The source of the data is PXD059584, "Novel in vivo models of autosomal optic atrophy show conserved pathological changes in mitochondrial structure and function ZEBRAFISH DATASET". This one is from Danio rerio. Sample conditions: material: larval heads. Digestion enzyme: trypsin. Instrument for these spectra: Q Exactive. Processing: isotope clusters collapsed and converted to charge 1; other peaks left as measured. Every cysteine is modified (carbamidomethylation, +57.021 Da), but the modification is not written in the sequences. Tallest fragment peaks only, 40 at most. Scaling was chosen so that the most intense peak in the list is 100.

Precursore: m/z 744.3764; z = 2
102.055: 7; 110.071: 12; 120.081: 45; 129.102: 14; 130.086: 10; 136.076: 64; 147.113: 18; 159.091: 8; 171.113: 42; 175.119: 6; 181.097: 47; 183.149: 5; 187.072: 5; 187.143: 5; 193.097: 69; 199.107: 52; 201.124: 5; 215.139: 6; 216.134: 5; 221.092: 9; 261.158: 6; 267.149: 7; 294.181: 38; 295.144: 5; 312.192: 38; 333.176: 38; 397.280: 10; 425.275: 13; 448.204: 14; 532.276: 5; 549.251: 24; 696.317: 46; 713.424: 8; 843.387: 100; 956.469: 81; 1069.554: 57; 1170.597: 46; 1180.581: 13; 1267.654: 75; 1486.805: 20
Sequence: GYPTLLFFTDGEK (99%)
Elemental formula: C71H102N14O21
Monoisotopic mass: 1486.7344 Da
Error: +2.6 ppm
Matched intensity: 91%
Bonds covered: 10 of 12
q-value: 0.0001
Source protein: Thioredoxin domain-containing protein 5 (txndc5, F1R184)
Organism: Danio rerio
Neutral mass: 1486.738 Da
Annotated peaks: 843.387 is y7+ | 956.469 is y8+ | 1267.654 is y11+ | 193.097 is a2+ | 136.076 is Y immonium | 1069.554 is y9+ | 199.107 is int. PT | 181.097 is int. PT-H2O | 696.317 is y6+ | 1170.597 is y10+ | 120.081 is F immonium | 171.113 is int. PT-CO | 312.192 is int. PTL | 333.176 is y3+ | 294.181 is int. PTL-H2O | 549.251 is y5+ | 147.113 is y1+ | 129.102 is y1-H2O+ | 448.204 is y4+ | 425.275 is int. PTLL | 130.086 is y1-NH3+ | 221.092 is b2+ | 267.149 is int. FF-CO | 102.055 is E immonium | 215.139 is int. TL | 261.158 is int. LF | 532.276 is b5+ | 295.144 is int. FF | 187.072 is int. GE | 187.143 is int. TL-CO